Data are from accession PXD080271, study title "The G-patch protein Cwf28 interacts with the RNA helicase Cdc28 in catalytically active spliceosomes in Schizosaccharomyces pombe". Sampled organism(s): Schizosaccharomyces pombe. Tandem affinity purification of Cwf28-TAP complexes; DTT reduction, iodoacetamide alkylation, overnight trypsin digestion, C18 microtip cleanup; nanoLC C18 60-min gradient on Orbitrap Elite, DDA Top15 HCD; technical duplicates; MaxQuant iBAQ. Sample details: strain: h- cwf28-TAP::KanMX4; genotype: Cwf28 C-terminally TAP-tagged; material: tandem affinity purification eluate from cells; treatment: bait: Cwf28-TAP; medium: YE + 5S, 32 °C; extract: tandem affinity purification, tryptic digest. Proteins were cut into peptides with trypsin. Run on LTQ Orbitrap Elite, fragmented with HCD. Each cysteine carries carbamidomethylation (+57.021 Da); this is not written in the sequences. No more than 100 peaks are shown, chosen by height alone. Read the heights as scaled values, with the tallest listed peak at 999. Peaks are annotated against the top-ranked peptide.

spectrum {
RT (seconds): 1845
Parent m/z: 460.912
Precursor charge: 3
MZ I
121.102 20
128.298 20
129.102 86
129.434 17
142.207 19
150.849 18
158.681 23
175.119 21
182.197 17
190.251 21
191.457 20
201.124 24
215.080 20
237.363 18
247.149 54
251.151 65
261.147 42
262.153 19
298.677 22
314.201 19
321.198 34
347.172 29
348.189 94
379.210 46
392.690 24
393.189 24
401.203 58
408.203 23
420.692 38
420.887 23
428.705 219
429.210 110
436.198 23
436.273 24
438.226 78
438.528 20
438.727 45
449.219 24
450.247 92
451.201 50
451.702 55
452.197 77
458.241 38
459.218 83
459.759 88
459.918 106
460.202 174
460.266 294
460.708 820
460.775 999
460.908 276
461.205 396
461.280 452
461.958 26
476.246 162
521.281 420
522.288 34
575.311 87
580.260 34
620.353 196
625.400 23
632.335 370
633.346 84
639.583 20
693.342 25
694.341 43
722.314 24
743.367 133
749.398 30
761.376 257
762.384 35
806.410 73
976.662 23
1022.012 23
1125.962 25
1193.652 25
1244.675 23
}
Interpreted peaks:
y3	348.189
y4	476.246
y5	575.311
y6	632.335
y7	761.376
b2	251.151
b3	379.210
b4	450.247
b5	521.281
b5^2+	261.147
b6	620.353
b7	749.398
b8	806.410
y1-H2O	129.102
y4-H2O	458.241
y4-NH3	459.218
y7-H2O	743.367
internal HQAA	408.203
internal VQNS	429.210
b5 isotope	522.288
y7 isotope	762.384
Assignment: IHQAAVEGVQNSK
Confidence: secure, 99%
Formula: C58H97N19O20 | Theoretical neutral mass: 1379.7157 Da | Backbone bonds with an ion: 9 of 12 | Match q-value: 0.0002 | From protein: Nuclear speckle splicing regulatory protein 1 homolog (SPAC29A4.06c, O14009) | Protein's organism: Schizosaccharomyces pombe | Precursor neutral mass: 1379.714 Da